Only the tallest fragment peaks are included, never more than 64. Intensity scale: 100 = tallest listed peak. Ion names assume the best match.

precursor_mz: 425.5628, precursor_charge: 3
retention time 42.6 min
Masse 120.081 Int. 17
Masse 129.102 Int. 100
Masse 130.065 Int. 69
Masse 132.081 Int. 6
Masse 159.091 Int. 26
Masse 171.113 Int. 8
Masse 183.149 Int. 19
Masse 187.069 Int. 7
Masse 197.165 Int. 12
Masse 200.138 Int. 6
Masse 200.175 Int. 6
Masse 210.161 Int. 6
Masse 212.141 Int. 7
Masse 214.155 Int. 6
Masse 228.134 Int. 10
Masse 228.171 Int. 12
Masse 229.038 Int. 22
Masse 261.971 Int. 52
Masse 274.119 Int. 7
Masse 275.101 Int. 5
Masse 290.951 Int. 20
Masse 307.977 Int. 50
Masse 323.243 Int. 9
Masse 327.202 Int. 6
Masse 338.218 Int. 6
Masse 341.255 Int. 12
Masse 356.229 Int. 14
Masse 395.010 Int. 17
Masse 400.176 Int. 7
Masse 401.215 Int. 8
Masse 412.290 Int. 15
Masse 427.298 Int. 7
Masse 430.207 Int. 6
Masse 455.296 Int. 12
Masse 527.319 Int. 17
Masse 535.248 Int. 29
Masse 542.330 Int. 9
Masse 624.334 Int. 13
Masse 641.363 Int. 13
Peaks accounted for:
535.248,y4
228.171,b2
341.255,b3
412.290,b4
527.319,b5
641.363,b6
274.119,y2-H2O
210.161,b2-H2O
323.243,b3-H2O
624.334,b6-NH3
200.175,a2
430.207,int. KDW
159.091,imm(W)
Match: KVIADNVKDWS [0.99]
PTMs: none
Chemical formula: C57H91N15O18
Calculated monoisotopic mass: 1273.6667 Da
Mass error: -0.1 ppm
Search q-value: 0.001
Protein match: Triosephosphate isomerase (TPI1, P60174)
Position in protein: 149-159

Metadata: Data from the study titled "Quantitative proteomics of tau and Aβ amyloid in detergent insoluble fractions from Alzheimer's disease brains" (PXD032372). The sample material stems from Homo sapiens. 1% sarkosyl extraction of frontal cortex, 100,000g pellet, trypsin or Lys-N digestion, stable isotope labelled standards, label-free LC-MS/MS on Orbitrap. Sample details: material: frontal cortex; clinical group: Alzheimer's disease. The sample was digested using Lys-N. Instrument = Orbitrap Eclipse; fragmentation = HCD.